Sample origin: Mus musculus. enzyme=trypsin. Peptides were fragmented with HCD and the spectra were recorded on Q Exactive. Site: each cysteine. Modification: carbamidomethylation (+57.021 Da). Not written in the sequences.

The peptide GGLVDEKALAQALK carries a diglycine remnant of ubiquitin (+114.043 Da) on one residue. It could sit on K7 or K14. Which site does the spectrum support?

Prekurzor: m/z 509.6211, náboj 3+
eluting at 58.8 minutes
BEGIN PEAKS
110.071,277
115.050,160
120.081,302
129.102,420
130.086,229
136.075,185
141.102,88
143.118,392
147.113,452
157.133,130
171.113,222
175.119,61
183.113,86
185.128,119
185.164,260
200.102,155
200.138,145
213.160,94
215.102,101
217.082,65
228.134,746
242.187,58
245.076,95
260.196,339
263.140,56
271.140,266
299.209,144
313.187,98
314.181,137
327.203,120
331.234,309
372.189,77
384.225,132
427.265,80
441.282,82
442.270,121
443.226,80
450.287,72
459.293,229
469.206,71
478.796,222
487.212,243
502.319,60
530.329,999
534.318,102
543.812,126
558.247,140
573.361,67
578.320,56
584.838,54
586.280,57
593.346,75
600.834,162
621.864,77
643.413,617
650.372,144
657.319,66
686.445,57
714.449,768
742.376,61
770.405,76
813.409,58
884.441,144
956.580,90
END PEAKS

With the modification at K7, the peptide reads GGLVDEK[+114.0429]ALAQALK. K7 fits y5 at 530.329, y6 at 643.413 and y7 at 714.449; the alternative, K14, fails to.

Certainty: 99%
Ion assignments: 530.329 = y5; 714.449 = y7; 228.134 = b3; 643.413 = y6; 147.113 = y1; 129.102 = y1-18; 143.118 = internal-GL-28; 260.196 = y2; 331.234 = y3; 271.140 = internal-AQA; 185.164 = internal-LV-28; 487.212 = internal-DEK[+114.0429]; 130.086 = y1-17; 459.293 = y4; 478.796 = y8^2; 171.113 = internal-GL; 600.834 = y10^2; 115.050 = b2; 200.102 = internal-AQ; 200.138 = a3; 884.441 = b8; 650.372 = y11^2; 299.209 = a4; 558.247 = internal-DEK[+114.0429]A; 314.181 = internal-K[+114.0429]A; 384.225 = internal-ALAQ; 157.133 = internal-AL-28; 442.270 = y4-17; 327.203 = b4; 185.128 = internal-AL; 534.318 = y9-18^2; 215.102 = internal-VD; 313.187 = internal-LAQ; 245.076 = internal-DE; 213.160 = internal-LV; 956.580 = y8; 441.282 = y4-18; 443.226 = internal-EK[+114.0429]A; 427.265 = internal-K[+114.0429]AL; 372.189 = internal-EK[+114.0429]; 469.206 = internal-DEK[+114.0429]-18; 217.082 = internal-DE-28; 242.187 = y2-18; 813.409 = b7; 586.280 = internal-VDEK[+114.0429]